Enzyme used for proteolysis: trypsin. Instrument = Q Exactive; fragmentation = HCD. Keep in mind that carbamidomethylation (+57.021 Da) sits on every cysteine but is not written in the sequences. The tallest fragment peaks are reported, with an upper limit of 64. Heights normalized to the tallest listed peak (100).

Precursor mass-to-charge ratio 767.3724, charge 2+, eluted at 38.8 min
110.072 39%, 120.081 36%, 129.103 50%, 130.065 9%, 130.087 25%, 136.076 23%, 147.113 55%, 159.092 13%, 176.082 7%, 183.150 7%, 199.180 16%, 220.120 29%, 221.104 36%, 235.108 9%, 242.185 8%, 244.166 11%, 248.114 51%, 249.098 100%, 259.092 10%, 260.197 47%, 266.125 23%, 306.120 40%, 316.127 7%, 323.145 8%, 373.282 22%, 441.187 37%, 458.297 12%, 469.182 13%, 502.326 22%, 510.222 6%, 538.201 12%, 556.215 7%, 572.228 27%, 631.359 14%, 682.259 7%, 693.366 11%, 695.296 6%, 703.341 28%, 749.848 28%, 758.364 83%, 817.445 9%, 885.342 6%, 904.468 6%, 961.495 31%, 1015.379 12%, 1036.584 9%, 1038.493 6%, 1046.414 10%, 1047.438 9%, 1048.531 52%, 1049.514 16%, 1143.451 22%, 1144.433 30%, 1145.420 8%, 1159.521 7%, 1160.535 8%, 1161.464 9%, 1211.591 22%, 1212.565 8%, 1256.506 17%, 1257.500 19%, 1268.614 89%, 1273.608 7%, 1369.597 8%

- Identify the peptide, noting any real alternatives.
  QHGYSGSWEELLK
Match confidence: confident, 99%

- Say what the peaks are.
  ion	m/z
imm. H	110.072
y1-H2O	129.103
y1-NH3	130.087
imm. Y	136.076
y1	147.113
imm. W	159.092
y2-H2O	242.185
b2-H2O	248.114
b2-NH3	249.098
EE internal	259.092
y2	260.197
b2	266.125
b3-NH3	306.120
WE internal	316.127
b3	323.145
y3	373.282
b4-NH3	469.182
y4	502.326
b5-NH3	556.215
b10-H2O^2+	572.228
y5	631.359
y12^2+	703.341
precursor-H2O^2+	758.364
y6	817.445
y7	904.468
y8	961.495
b9-NH3	1015.379
y9	1048.531
b10-H2O	1143.451
b10-NH3	1144.433
b10	1161.464
y10	1211.591
b11-NH3	1257.500
y11	1268.614
b12-H2O	1369.597

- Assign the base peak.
  The ion b2-NH3 accounts for m/z 249.098: the first 2 residues (QH), charge 1+ after loss of ammonia.

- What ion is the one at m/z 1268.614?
  For m/z 1268.614, the assignment is y11: the last 11 residues (GYSGSWEELLK), charge 1+.

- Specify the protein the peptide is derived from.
  PHP domain protein (ANACAC_02841, B0MH79, Anaerostipes caccae), residues 286 to 298.